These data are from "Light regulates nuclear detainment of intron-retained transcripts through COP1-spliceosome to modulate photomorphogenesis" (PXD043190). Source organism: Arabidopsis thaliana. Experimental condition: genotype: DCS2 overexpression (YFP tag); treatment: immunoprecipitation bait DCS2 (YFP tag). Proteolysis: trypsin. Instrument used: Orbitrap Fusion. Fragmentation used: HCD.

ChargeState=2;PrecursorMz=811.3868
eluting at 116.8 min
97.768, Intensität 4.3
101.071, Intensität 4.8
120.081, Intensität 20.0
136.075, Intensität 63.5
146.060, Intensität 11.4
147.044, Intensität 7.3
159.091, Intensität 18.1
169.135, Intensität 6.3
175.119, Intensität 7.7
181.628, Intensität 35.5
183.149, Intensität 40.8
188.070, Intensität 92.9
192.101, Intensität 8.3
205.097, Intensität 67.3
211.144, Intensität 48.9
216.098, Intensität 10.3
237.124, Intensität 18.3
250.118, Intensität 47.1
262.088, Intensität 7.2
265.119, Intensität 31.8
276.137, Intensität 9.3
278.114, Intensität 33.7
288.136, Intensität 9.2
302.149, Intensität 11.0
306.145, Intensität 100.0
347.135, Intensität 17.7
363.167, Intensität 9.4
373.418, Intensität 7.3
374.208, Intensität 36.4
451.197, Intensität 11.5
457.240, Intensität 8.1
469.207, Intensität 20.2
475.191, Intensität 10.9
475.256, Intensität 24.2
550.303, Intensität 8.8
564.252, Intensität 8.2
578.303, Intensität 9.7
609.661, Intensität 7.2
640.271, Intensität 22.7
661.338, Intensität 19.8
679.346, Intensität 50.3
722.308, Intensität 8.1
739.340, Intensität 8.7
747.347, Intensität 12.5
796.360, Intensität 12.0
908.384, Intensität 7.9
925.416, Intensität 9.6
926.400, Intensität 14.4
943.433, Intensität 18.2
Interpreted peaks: y1 at 205.097, y2 at 306.145, y3 at 469.207, y5 at 679.346, b2 at 278.114, b5 at 640.271, b6 at 739.340, b7 at 796.360, b8 at 943.433, y2-H2O at 288.136, y3-H2O at 451.197, y5-H2O at 661.338, b3-H2O at 347.135, b4-H2O at 475.191, b6-NH3 at 722.308, b8-H2O at 925.416, b8-NH3 at 926.400, a2 at 250.118, int PI-CO at 183.149, int PI at 211.144, int SQ at 216.098, int YT-CO at 237.124, int YT at 265.119, int QF at 276.137, int GFP at 302.149, int SQF at 363.167, int PIY at 374.208, int PIYT at 475.256, Imm-Q at 101.071, Imm-F at 120.081, Imm-Y at 136.075, Imm-W at 159.091
Sequence: NYSQFVGFPIYTW, 99%
Mods: none | Calculated mass: 1620.7613 Da | Precursor mass error: -1.4 ppm | Bond coverage: 8 of 12 | Order taken from the database: N1-Y2, S3-F5, P9-I10